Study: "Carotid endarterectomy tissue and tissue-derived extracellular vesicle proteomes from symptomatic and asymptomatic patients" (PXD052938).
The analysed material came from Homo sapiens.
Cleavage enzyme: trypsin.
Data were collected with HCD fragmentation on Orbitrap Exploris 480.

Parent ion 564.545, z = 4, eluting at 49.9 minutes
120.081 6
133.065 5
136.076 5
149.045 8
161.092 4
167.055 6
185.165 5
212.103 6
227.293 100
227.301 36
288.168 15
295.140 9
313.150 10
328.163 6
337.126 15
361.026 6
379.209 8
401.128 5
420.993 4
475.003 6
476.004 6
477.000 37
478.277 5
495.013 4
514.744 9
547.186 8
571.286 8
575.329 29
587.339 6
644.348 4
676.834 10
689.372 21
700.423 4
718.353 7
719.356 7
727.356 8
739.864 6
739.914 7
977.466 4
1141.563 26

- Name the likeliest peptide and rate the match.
  1. VIEDRDHYIPNTLNPVFGR | 99%

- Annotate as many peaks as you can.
  y5: 575.329
b9: 1141.563
y6: 689.372
y5^2+: 288.168
PNT internal: 313.150
b11^2+: 676.834
PNT-H2O internal: 295.140
b8^2+: 514.744
b12^2+: 727.356
y3: 379.209
b9^2+: 571.286
b12-H2O^2+: 718.353
immonium F: 120.081
y4: 478.277
immonium Y: 136.076
a2: 185.165

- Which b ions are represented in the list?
  b8, b9, b11 and b12.

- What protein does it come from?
  Myoferlin (MYOF, Q9NZM1), residues 1586 to 1604.